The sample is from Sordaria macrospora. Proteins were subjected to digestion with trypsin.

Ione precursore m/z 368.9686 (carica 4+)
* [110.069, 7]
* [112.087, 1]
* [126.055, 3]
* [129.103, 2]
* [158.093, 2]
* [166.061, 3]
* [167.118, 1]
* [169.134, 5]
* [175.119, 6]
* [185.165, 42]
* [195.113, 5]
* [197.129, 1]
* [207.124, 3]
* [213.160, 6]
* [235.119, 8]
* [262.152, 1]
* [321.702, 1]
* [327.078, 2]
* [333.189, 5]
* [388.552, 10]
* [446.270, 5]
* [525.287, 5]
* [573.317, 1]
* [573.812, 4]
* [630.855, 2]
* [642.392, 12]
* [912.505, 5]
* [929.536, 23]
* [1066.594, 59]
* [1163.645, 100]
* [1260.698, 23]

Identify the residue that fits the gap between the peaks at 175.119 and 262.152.
Measured gap 87.033 versus residue mass 87.032: a match to serine (S).

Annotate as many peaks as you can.
110.07: immonium H
112.09: immonium R-NH3
158.09: y1-NH3
167.12: internal PP-CO
169.13: internal VP-CO
175.12: y1
185.17: a2
195.11: internal PP
197.13: internal VP
207.12: internal PH-CO
213.16: b2
235.12: internal PH
262.15: y2
321.70: y6^2+
333.19: y3
388.55: y10^3+
446.27: y4
525.29: y9-NH3^2+
573.32: y10-H2O^2+
573.81: y10-NH3^2+
630.86: y11^2+
642.39: y6
912.51: y8-NH3
929.54: y8
1066.59: y9
1163.65: y10
1260.70: y11

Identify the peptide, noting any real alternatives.
LVPPHMRPVLASR
Confidence in the match: 0.99

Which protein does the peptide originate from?
Protein kinase domain-containing protein (SMACR_04408, A0A8S8ZN98), residues 341 to 353.

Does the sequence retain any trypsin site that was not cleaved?
Missed sites: 0.

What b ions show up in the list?
b2.